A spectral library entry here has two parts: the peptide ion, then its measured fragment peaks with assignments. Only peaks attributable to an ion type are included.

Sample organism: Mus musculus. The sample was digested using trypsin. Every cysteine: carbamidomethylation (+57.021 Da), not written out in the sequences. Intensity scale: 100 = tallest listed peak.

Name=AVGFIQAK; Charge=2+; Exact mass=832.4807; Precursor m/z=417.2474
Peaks
101.071/4% = imm Q
120.081/44% = imm F
129.102/39% = y1-18
130.086/13% = y1-17
143.118/100% = a2
147.113/29% = y1
171.113/25% = b2
177.102/6% = int GF-28
200.103/26% = int QA
201.124/9% = y2-17
205.096/6% = int GF
218.151/8% = y2
228.134/5% = b3
233.165/8% = int FI-28
242.150/9% = int IQ
261.159/16% = int FI
318.182/9% = int GFI
328.197/6% = y3-18
329.180/11% = y3-17
346.210/10% = y3
373.214/8% = y7-17^2+
459.292/13% = y4
606.359/6% = y5
646.359/31% = y6-17
663.382/60% = y6
Assignment confidence: firm, 99%

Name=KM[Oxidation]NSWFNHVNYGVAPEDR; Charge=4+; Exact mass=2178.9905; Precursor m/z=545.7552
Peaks
102.055/7% = imm E
110.072/24% = imm H
120.081/6% = imm F
136.076/36% = imm Y
175.119/26% = y1
258.624/57% = y4^2+
290.145/24% = y2
419.187/22% = y3
516.241/100% = y4
531.234/11% = b8^2+
580.768/7% = b9^2+
587.277/30% = y5
637.785/33% = b10^2+
719.326/11% = b11^2+
747.831/25% = b12^2+
797.365/7% = b13^2+
Assignment confidence: firm, 99%